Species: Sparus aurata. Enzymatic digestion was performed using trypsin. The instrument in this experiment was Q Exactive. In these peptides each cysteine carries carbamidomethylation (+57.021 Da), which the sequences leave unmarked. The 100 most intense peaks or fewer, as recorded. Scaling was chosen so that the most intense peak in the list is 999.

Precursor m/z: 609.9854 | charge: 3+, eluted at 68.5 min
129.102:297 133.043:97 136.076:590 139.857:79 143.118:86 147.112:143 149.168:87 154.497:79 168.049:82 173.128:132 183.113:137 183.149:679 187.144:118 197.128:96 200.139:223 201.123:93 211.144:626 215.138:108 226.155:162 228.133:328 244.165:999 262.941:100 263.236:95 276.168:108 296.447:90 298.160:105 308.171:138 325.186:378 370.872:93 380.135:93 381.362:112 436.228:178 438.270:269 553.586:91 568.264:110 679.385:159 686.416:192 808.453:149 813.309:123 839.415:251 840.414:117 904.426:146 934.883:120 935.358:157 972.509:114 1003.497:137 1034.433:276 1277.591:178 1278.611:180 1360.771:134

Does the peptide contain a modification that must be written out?
No modification to report.

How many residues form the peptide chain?
It contains 17 residues.

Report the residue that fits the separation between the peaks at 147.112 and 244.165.
The two peaks differ by 97.053; this matches proline (P), residue mass 97.053.

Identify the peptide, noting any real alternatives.
LPINISSTYCGAHAVPK, probability 0.99

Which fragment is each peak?
y1-18 = 129.10, immonium C(cam) = 133.04, immonium Y = 136.08, y1 = 147.11, int. IS-28 = 173.13, int. IS-18 = 183.11, a2 = 183.15, int. VP = 197.13, int. IN-28 = 200.14, int. IS = 201.12, b2 = 211.14, y2-18 = 226.16, int. IN = 228.13, y2 = 244.17, y5^2 = 276.17, int. HAV = 308.17, int. PIN = 325.19, b4 = 438.27, y7 = 679.39, b8-18 = 808.45, y8 = 839.42, y8 iso1 = 840.41, b9-17 = 972.51, y12 = 1277.59